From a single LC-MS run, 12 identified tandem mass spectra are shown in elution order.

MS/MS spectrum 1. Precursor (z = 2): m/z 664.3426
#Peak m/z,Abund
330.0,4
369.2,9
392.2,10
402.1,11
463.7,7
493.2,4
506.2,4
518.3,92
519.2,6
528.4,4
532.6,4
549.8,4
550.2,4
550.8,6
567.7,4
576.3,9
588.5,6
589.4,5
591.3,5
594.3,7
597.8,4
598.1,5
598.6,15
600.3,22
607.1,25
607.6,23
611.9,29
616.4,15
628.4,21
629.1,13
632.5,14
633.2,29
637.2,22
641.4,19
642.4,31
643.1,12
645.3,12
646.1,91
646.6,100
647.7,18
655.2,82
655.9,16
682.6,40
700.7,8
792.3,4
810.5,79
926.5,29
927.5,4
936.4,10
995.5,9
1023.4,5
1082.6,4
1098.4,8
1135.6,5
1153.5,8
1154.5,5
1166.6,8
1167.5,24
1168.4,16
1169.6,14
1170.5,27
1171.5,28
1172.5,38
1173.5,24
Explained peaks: 518.3 (y5+), 633.2 (y6+), 936.4 (y9+), 392.2 (b1+), 493.2 (b2+), 594.3 (b3+), 810.5 (b5+), 995.5 (b7+), 1082.6 (b8+), 1153.5 (b9+), 576.3 (b3-H2O+), 792.3 (b5-H2O+), 1135.6 (b9-H2O+), 655.2 (parent-H2O++), 519.2 (y5+ M+1), 1154.5 (b9+ M+1)
Likeliest peptide: [TMTpro]-STTTDGQSAR
Probability: 0.99
Not ruled out: nothing close
Modified residues: a TMTpro tag on the N-terminus | Formula: C46[13C]7H91N15[15N]2O22 | Calculated mass: 1326.6700 Da | Matched intensity: 30% | Bond coverage: 8 of 9 | Residues whose order the peaks leave open: G6-Q7

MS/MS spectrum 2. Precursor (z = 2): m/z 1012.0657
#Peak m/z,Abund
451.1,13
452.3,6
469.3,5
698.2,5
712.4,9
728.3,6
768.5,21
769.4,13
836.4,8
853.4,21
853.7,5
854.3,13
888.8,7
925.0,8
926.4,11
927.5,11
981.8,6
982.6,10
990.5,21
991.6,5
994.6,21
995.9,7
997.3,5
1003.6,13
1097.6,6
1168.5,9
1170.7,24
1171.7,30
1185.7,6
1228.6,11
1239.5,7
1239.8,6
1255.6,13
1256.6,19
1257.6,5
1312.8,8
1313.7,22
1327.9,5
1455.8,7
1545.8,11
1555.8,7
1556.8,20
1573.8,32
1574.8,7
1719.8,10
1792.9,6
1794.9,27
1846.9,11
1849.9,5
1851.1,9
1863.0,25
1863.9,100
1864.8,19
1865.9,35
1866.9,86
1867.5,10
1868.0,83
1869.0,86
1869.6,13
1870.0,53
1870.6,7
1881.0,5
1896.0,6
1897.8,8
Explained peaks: 451.1 (y1+), 768.5 (y4+), 926.4 (y6+), 1170.7 (y8+), 853.4 (b4+), 1097.6 (b6+), 1255.6 (b8+), 1312.8 (b9+), 836.4 (b4-NH3+), 769.4 (y4+ M+1)
Likeliest peptide: [TMTpro]-YTQRPFSAGPYK[TMTpro]
Probability: 0.90
Not ruled out: nothing close
Modified residues: a TMTpro tag on the N-terminus and a TMTpro tag on K12 | Formula: C82[13C]14H145N19[15N]4O24 | Calculated mass: 2022.1184 Da | Matched intensity: 12% | Bond coverage: 5 of 11 | Residues whose order the peaks leave open: Y1-R4, P5-F6, S7-A8, P10-Y11

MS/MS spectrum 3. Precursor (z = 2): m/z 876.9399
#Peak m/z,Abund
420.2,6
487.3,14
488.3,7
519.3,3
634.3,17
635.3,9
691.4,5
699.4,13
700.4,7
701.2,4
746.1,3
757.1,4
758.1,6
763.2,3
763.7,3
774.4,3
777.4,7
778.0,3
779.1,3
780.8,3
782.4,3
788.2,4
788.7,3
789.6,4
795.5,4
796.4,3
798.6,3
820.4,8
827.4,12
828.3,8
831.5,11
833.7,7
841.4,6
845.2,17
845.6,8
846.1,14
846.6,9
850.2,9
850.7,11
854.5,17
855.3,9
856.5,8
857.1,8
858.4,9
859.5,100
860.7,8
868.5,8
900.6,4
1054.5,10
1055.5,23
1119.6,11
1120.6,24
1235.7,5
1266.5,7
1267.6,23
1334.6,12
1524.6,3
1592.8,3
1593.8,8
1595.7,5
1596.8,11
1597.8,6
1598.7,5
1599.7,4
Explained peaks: 487.3 (y4+), 699.4 (y6+), 1119.6 (y10+), 420.2 (b1+), 519.3 (b2+), 634.3 (b3+), 691.4 (b4+), 854.5 (b5+), 1054.5 (b7+), 1266.5 (b9+), 635.3 (b3+ M+1), 700.4 (y6+ M+1), 855.3 (b5+ M+1)
Likeliest peptide: [TMTpro]-DVDGYAEPDALQR
Probability: 0.90
Not ruled out: nothing close
Modified residues: a TMTpro tag on the N-terminus | Formula: C69[13C]7H118N18[15N]2O27 | Calculated mass: 1751.8651 Da | Matched intensity: 21% | Bond coverage: 7 of 12 | Residues whose order the peaks leave open: A6-E7, P8-D9, A10-R13

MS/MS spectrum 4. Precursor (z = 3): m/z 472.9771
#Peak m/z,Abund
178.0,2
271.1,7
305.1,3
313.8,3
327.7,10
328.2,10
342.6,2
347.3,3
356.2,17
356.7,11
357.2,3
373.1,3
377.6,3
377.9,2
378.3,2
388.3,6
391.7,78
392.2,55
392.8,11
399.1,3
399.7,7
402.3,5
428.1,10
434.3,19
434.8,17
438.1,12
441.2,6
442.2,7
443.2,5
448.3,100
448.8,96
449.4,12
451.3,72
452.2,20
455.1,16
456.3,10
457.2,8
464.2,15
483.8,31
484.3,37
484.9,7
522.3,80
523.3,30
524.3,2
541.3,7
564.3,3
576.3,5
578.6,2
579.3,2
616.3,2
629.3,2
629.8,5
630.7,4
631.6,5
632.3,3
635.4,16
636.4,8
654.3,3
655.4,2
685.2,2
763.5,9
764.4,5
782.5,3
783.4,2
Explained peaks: 451.3 (y1+), 522.3 (y2+), 635.4 (y3+), 763.5 (y5+), 442.2 (b1+), 541.3 (b2+), 654.3 (b3+), 327.7 (b3++), 356.2 (b4++), 782.5 (b5+), 391.7 (b5++), 448.3 (b6++), 484.3 (b7++), 434.3 (y1-NH3+), 452.2 (y1+ M+1)
Likeliest peptide: [TMTpro]-HVLGALAK[TMTpro]
Probability: 0.99
Not ruled out: nothing close
Modified residues: a TMTpro tag on the N-terminus and a TMTpro tag on K8 | Formula: C53[13C]14H115N13[15N]4O15 | Calculated mass: 1415.9110 Da | Matched intensity: 50% | Bond coverage: 7 of 7 | Residues whose order the peaks leave open: none

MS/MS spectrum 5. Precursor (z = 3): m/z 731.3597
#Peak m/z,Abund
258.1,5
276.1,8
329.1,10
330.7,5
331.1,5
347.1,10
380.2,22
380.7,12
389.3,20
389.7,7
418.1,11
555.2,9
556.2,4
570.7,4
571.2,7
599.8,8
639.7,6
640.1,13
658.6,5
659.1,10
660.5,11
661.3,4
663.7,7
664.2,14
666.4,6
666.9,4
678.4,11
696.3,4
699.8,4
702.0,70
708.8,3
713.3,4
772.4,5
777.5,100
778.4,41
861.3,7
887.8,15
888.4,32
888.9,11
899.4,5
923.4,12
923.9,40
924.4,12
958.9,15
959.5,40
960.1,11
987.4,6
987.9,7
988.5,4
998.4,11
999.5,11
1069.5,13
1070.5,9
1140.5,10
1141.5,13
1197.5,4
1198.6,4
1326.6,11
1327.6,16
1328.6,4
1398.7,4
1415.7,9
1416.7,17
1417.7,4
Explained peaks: 276.1 (y3+), 347.1 (y4+), 418.1 (y5+), 861.3 (y9+), 1415.7 (y14+), 678.4 (b4+), 777.5 (b5+), 389.3 (b5++), 666.4 (b10++), 888.4 (b14++), 923.9 (b15++), 958.9 (b16++), 987.4 (b17++), 258.1 (y3-H2O+), 329.1 (y4-H2O+), 1398.7 (y14-NH3+), 660.5 (b4-H2O+), 778.4 (b5+ M+1)
Likeliest peptide: [TMTpro]-SGQTVPENDVTQDVAAGEA
Probability: 0.90
Not ruled out: nothing close
Modified residues: a TMTpro tag on the N-terminus | Formula: C84[13C]7H147N23[15N]2O37 | Calculated mass: 2191.0565 Da | Matched intensity: 42% | Bond coverage: 7 of 18 | Residues whose order the peaks leave open: S1-T4, P6-V10, T11-V14, E18-A19

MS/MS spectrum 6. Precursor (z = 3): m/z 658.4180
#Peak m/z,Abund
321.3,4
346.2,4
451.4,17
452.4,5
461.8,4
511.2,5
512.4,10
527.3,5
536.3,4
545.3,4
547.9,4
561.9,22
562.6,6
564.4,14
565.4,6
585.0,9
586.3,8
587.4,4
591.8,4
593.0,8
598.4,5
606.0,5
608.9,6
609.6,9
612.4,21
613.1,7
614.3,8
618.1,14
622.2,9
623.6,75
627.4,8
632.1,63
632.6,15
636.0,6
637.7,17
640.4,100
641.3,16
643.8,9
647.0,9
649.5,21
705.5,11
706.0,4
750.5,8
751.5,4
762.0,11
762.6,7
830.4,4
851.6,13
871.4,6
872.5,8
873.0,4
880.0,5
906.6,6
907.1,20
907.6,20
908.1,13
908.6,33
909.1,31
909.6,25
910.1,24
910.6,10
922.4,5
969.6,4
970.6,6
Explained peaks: 451.4 (y1+), 564.4 (y2+), 750.5 (y3+), 851.6 (y4+), 512.4 (b4++), 561.9 (b5++), 612.4 (b6++), 705.5 (b7++), 762.0 (b8++), 452.4 (y1+ M+1), 565.4 (y2+ M+1), 751.5 (y3+ M+1)
Likeliest peptide: [TMTpro]-K[TMTpro]GQTVTWIK[TMTpro]
Probability: 0.90
Not ruled out: nothing close
Modified residues: a TMTpro tag on the N-terminus, a TMTpro tag on K1 and a TMTpro tag on K9 | Formula: C73[13C]21H156N16[15N]6O22 | Calculated mass: 1972.2291 Da | Matched intensity: 17% | Bond coverage: 5 of 8 | Residues whose order the peaks leave open: K1-T4

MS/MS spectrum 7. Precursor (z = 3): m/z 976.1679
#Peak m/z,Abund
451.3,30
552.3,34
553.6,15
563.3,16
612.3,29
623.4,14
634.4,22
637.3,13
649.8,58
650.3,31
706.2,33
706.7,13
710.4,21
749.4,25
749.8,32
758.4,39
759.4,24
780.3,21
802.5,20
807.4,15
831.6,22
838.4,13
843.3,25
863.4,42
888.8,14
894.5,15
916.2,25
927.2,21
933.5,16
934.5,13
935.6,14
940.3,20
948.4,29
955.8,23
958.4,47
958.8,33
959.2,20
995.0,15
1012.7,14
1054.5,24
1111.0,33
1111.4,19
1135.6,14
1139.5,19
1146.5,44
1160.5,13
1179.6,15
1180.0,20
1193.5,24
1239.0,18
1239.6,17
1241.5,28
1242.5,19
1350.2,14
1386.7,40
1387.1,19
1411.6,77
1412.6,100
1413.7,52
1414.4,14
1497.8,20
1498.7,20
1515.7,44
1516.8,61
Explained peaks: 451.3 (y1+), 552.3 (y2+), 623.4 (y3+), 710.4 (y4+), 838.4 (y6+), 1515.7 (y13+), 758.4 (y13++), 843.3 (y15++), 780.3 (b5+), 1241.5 (b9+), 649.8 (b10++), 1411.6 (b11+), 958.8 (b16++), 1239.0 (b23++), 749.4 (y13-H2O++), 1242.5 (b9+ M+1)
Likeliest peptide: [TMTpro]-SDDASFQSVGIPTSGYATGASATK[TMTpro]
Probability: 0.90
Not ruled out: nothing close
Modified residues: a TMTpro tag on the N-terminus and a TMTpro tag on K24 | Formula: C114[13C]14H202N28[15N]4O45 | Calculated mass: 2925.4853 Da | Matched intensity: 29% | Bond coverage: 10 of 23 | Residues whose order the peaks leave open: S1-S5, F6-V9, P12-Y16, A17-T18, G19-A20

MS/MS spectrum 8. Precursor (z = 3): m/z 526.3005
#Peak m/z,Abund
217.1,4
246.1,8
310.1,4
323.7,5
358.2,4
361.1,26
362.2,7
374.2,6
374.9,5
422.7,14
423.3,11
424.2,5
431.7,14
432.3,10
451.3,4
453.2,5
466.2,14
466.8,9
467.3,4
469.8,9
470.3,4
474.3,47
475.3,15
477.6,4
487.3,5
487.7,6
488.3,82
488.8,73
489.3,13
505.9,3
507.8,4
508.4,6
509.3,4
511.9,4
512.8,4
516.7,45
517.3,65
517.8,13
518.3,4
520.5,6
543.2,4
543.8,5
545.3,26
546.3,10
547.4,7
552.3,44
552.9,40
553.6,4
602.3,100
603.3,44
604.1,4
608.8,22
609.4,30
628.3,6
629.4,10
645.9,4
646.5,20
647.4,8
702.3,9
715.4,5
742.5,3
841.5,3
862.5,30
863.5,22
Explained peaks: 246.1 (y2+), 361.1 (y3+), 474.3 (y4+), 545.3 (y5+), 602.3 (y6+), 715.4 (y7+), 358.2 (y7++), 466.2 (y9++), 646.5 (b3+), 862.5 (b5+), 431.7 (b5++), 488.3 (b6++), 517.3 (b7++), 552.3 (b8++), 608.8 (b9++), 702.3 (b11++), 362.2 (y3+ M+1), 475.3 (y4+ M+1), 546.3 (y5+ M+1), 603.3 (y6+ M+1), 647.4 (b3+ M+1)
Likeliest peptide: [TMTpro]-ELVTDLGAIDAR
Probability: 0.99
Not ruled out: nothing close
Modified residues: a TMTpro tag on the N-terminus | Formula: C62[13C]7H118N16[15N]2O23 | Calculated mass: 1575.8793 Da | Matched intensity: 58% | Bond coverage: 8 of 11 | Residues whose order the peaks leave open: E1-V3, T4-D5

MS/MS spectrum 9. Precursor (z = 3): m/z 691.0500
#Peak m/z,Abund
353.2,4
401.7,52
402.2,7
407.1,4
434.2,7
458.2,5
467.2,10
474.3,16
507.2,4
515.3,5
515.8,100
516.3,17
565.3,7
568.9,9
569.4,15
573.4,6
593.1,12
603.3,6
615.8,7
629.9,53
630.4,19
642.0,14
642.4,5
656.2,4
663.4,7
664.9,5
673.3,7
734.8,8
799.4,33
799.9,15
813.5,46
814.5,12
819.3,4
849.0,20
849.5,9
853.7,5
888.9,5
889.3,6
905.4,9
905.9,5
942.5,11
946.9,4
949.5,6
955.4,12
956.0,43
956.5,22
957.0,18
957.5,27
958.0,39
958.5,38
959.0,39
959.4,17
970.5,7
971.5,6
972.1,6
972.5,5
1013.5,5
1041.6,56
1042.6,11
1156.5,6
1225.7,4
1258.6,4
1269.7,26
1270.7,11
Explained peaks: 474.3 (y4+), 603.3 (y5+), 813.5 (y7+), 942.5 (y8+), 1041.6 (y9+), 1156.5 (y10+), 1269.7 (y11+), 434.2 (b1+), 401.7 (b4++), 458.2 (b5++), 515.8 (b6++), 565.3 (b7++), 1258.6 (b8+), 629.9 (b8++), 734.8 (b10++), 799.4 (b11++), 849.0 (b12++), 905.4 (b13++), 1013.5 (b6-NH3+), 814.5 (y7+ M+1), 1042.6 (y9+ M+1), 1270.7 (y11+ M+1)
Likeliest peptide: [TMTpro]-ERPDLDVEPLEVLSR
Probability: 0.99
Not ruled out: nothing close
Modified residues: a TMTpro tag on the N-terminus | Formula: C84[13C]7H152N22[15N]2O30 | Calculated mass: 2070.1282 Da | Matched intensity: 50% | Bond coverage: 10 of 14 | Residues whose order the peaks leave open: R2-D4, P9-L10, S14-R15

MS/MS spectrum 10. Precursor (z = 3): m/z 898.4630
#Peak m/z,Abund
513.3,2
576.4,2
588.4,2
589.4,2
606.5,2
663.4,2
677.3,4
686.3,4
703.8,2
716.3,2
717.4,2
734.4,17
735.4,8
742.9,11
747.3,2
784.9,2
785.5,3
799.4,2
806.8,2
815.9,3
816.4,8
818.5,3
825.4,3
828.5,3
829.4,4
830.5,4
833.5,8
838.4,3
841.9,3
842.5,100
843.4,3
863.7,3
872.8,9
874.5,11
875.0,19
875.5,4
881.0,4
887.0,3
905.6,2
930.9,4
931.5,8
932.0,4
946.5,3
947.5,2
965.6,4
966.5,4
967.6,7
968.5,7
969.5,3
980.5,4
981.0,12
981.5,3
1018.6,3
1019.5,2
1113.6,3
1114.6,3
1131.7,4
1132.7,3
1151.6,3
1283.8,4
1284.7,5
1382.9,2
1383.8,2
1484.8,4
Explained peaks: 677.3 (y6+), 734.4 (y7+), 833.5 (y8+), 946.5 (y9+), 838.4 (y15++), 576.4 (b3+), 905.6 (b6+), 1018.6 (b7+), 1131.7 (b8+), 874.5 (b13++), 931.5 (b14++), 981.0 (b15++), 816.4 (y8-NH3+), 1113.6 (b8-H2O+), 735.4 (y7+ M+1), 947.5 (y9+ M+1), 1019.5 (b7+ M+1), 1114.6 (b8-H2O+ M+1), 1132.7 (b8+ M+1)
Likeliest peptide: [TMTpro]-LSADDVILNC[Carbamidomethyl]DNLLVGGTENTR
Probability: 0.90
Not ruled out: nothing close
Modified residues: a TMTpro tag on the N-terminus and carbamidomethylation on C10 | Formula: C106[13C]7H190N30[15N]2O41S | Calculated mass: 2692.3662 Da | Matched intensity: 28% | Bond coverage: 8 of 21 | Residues whose order the peaks leave open: L1-A3, D4-V6, N9-L13, G17-R22

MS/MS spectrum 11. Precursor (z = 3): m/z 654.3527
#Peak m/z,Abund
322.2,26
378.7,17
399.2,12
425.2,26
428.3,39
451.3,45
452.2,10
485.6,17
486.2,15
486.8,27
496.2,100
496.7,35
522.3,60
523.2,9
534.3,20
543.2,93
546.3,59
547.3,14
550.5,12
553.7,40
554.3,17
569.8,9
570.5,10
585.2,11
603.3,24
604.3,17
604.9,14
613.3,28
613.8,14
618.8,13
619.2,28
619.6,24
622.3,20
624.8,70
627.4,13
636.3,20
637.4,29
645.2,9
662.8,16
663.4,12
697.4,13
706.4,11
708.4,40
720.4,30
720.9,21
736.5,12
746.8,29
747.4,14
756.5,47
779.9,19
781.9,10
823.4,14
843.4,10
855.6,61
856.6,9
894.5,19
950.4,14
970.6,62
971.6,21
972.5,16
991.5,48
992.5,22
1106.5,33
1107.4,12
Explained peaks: 425.2 (y3+), 522.3 (y4+), 708.4 (y5+), 823.4 (y6+), 991.5 (y8+), 496.2 (y8++), 1106.5 (y9+), 553.7 (y9++), 603.3 (y10++), 779.9 (y14++), 546.3 (b3+), 756.5 (b5+), 855.6 (b6+), 970.6 (b7+), 534.3 (b8++), 569.8 (b9++), 627.4 (b10++), 720.4 (b11++), 523.2 (y4+ M+1), 547.3 (b3+ M+1), 856.6 (b6+ M+1), 971.6 (b7+ M+1), 992.5 (y8+ M+1), 1107.4 (y9+ M+1)
Likeliest peptide: [TMTpro]-VAAPLVDPADWPYSR
Probability: 0.99
Not ruled out: nothing close
Modified residues: a TMTpro tag on the N-terminus | Formula: C85[13C]7H138N20[15N]2O25 | Calculated mass: 1960.0379 Da | Matched intensity: 48% | Bond coverage: 10 of 14 | Residues whose order the peaks leave open: P4-L5, Y13-R15

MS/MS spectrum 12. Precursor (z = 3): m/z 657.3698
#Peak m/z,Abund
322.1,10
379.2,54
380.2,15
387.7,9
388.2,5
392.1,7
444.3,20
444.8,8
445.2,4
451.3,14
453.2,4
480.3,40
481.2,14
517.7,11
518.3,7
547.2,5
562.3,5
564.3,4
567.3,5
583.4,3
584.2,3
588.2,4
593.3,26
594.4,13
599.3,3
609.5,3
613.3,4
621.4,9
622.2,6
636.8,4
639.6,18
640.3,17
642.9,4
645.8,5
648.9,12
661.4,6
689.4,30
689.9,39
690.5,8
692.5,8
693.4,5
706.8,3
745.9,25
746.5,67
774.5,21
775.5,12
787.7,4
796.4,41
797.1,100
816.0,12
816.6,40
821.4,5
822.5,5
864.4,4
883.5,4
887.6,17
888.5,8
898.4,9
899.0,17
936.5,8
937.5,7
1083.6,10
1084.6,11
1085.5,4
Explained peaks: 322.1 (y2+), 379.2 (y3+), 480.3 (y4+), 593.3 (y5+), 692.5 (y6+), 821.4 (y7+), 936.5 (y8+), 1083.6 (y9+), 562.3 (b3+), 661.4 (b4+), 774.5 (b5+), 387.7 (b5++), 887.6 (b6+), 444.3 (b6++), 517.7 (b7++), 640.3 (b9++), 689.4 (b10++), 745.9 (b11++), 796.4 (b12++), 898.4 (b14++), 816.0 (b13-H2O++), 380.2 (y3+ M+1), 481.2 (y4+ M+1), 594.4 (y5+ M+1), 775.5 (b5+ M+1), 888.5 (b6+ M+1)
Likeliest peptide: [TMTpro]-EGAVLIFDEVITGFR
Probability: 0.99
Not ruled out: nothing close
Modified residues: a TMTpro tag on the N-terminus | Formula: C85[13C]7H145N19[15N]2O26 | Calculated mass: 1969.0845 Da | Matched intensity: 49% | Bond coverage: 12 of 14 | Residues whose order the peaks leave open: E1-A3

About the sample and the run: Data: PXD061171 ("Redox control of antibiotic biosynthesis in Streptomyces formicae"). Origin (species): Streptomyces formicae. Conditions of this sample: material: whole-cell biomass; medium: SFM agar; time: 5 days growth. For digestion, trypsin was used. Tandem mass spectra were obtained on Orbitrap Eclipse by means of CID fragmentation. The fragment scans are low resolution (about ±0.5 m/z).